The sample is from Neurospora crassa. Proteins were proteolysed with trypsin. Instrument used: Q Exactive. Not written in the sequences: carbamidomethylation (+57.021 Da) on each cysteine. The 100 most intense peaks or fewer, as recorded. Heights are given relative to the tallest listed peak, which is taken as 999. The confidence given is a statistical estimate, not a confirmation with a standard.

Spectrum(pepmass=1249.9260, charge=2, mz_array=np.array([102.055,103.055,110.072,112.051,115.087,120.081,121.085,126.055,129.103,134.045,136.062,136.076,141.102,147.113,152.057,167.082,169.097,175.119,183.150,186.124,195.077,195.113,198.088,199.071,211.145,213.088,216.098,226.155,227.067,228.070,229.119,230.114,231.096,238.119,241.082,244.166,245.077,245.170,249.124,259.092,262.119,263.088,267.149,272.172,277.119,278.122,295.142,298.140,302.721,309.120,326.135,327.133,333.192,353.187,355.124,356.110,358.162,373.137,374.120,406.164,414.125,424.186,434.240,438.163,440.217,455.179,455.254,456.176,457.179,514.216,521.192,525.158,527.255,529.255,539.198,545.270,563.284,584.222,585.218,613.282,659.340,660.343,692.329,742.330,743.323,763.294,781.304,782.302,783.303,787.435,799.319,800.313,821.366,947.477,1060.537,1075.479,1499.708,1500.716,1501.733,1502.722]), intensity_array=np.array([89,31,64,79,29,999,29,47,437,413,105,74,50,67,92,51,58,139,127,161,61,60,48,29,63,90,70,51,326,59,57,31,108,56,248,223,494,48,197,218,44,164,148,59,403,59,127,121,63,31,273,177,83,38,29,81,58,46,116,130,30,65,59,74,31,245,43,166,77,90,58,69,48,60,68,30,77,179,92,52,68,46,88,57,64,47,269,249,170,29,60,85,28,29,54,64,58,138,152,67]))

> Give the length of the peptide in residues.
It has 21 residues.

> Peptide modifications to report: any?
Yes, this peptide carries phosphorylation on S8 and phosphorylation on S12.

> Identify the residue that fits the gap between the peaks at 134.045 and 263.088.
Gap of 129.043 observed, consistent with residue mass 129.043 for glutamate (E).

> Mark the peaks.
134.05: y1
263.09: y2
539.20: y4
800.31: y7
333.19: b3
434.24: b4
563.28: b5
692.33: b6
821.37: b7
245.08: y2-H2O
374.12: y3-H2O
521.19: y4-H2O
545.27: b5-H2O
1075.48: b10-H3PO4
262.12: int. GGF
406.16: int. FEE
424.19: int. FFE
102.06: immonium E
120.08: immonium F
121.09: immonium F isotope

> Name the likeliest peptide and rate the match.
FGKTEEES(ph)ANES(ph)DDGGFFEED
Match confidence: 0.99

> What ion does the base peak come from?
mz=120.081; ion=immonium F; description=the immonium ion of phenylalanine

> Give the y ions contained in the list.
y1, y2, y4 and y7.